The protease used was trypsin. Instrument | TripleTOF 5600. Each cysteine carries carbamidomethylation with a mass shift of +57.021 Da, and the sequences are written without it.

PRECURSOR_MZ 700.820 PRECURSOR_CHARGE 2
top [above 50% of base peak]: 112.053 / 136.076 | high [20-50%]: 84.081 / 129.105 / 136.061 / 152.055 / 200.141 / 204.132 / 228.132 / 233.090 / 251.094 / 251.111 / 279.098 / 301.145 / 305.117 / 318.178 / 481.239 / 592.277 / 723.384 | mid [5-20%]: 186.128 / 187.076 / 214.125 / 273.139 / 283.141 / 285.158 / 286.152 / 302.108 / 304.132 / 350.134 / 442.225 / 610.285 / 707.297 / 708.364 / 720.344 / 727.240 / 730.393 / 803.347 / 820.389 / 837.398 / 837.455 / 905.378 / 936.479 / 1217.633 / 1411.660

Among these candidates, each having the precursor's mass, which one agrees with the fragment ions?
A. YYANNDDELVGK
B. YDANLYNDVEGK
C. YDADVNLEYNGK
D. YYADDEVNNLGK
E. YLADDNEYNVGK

C, sequence YDADVNLEYNGK. Matching b and y ions: 1 for A, 3 for B, 8 for C, 1 for D and 1 for E.

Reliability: very high
Peak assignments:
imm. Y	136.08
b2	279.10
y2	204.13
y3-NH3	301.15
y4	481.24
y3	318.18
imm. K-NH3	84.08
y5-H2O	592.28
y5	610.29
y7	837.40
b3	350.13
y7-NH3	820.39
y8	936.48